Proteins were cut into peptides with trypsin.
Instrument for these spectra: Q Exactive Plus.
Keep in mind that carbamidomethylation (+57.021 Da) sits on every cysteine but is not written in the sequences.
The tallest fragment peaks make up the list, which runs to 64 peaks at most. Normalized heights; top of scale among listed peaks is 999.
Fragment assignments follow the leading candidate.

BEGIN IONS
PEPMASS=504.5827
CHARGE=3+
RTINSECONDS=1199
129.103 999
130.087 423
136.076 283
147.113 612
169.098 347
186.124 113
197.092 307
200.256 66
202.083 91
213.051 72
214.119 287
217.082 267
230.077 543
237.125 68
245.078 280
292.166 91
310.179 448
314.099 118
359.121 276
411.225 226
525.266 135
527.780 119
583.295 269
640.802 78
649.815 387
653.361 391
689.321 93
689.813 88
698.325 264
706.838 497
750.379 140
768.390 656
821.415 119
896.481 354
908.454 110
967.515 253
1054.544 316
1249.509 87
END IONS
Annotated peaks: y1 at 147.113, y2 at 310.179, y3 at 411.225, y4 at 525.266, y5 at 653.361, y6 at 768.390, y7 at 896.481, y8 at 967.515, y9 at 1054.544, y9++ at 527.780, y11++ at 649.815, y12++ at 706.838, b2 at 214.119, y1-H2O at 129.103, y1-NH3 at 130.087, y2-H2O at 292.166, y6-H2O at 750.379, y10-H2O++ at 583.295, y11-H2O++ at 640.802, y12-NH3++ at 698.325, b2-NH3 at 197.092, a2 at 186.124, internal ND-CO at 202.083, internal ES at 217.082, internal ND at 230.077, internal DE at 245.078, internal NDE at 359.121, imm(Y) at 136.076
Potential peptides: {"VNDESAKDKNTYK": "secure"}
PTMs: none
Elemental formula: C63H102N18O25
Precursor mass error: -0.1 ppm
Share of listed intensity explained: 89%
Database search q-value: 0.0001
Precursor neutral mass: 1510.726 Da